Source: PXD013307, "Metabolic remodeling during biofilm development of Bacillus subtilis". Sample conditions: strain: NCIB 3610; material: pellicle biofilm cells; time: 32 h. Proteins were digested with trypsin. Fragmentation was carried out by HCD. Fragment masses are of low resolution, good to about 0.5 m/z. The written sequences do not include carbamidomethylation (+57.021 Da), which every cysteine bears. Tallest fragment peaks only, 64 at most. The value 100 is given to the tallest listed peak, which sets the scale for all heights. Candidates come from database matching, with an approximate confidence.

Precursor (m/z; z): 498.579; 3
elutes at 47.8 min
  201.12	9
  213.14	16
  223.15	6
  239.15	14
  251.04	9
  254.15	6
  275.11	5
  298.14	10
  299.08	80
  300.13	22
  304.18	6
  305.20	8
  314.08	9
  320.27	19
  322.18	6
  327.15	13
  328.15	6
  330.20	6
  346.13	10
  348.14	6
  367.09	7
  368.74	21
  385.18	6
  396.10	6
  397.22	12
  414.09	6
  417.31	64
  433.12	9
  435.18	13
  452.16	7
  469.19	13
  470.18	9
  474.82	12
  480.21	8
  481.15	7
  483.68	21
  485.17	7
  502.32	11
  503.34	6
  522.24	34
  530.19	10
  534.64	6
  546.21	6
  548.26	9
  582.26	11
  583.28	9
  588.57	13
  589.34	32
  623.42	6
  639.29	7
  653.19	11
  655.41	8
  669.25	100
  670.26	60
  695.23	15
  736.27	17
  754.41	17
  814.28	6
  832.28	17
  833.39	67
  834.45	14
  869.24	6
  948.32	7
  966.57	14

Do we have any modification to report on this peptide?
Nope.

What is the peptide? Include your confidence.
AILVMPDTMSMER
ID confidence: 99%

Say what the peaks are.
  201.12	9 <?>
  213.14	16 <?>
  223.15	6 <?>
  239.15	14 <?>
  251.04	9 <?>
  254.15	6 <?>
  275.11	5 <?>
  298.14	10 <b3>
  299.08	80 <?>
  300.13	22 <?>
  304.18	6 <y2>
  305.20	8 <?>
  314.08	9 <?>
  320.27	19 <?>
  322.18	6 <?>
  327.15	13 <y5 2+>
  328.15	6 <?>
  330.20	6 <?>
  346.13	10 <?>
  348.14	6 <?>
  367.09	7 <?>
  368.74	21 <?>
  385.18	6 <?>
  396.10	6 <?>
  397.22	12 <b4>
  414.09	6 <?>
  417.31	64 <?>
  433.12	9 <?>
  435.18	13 <y3>
  452.16	7 <?>
  469.19	13 <?>
  470.18	9 <?>
  474.82	12 <?>
  480.21	8 <?>
  481.15	7 <?>
  483.68	21 <y8 2+>
  485.17	7 <?>
  502.32	11 <?>
  503.34	6 <?>
  522.24	34 <y4>
  530.19	10 <b10 2+>
  534.64	6 <?>
  546.21	6 <?>
  548.26	9 <?>
  582.26	11 <?>
  583.28	9 <?>
  588.57	13 <?>
  589.34	32 <?>
  623.42	6 <?>
  639.29	7 <?>
  653.19	11 <y5>
  655.41	8 <y11 2+>
  669.25	100 <?>
  670.26	60 <?>
  695.23	15 <?>
  736.27	17 <?>
  754.41	17 <y6>
  814.28	6 <?>
  832.28	17 <?>
  833.39	67 <?>
  834.45	14 <?>
  869.24	6 <y7>
  948.32	7 <?>
  966.57	14 <y8>

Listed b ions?
b3, b4 and b10.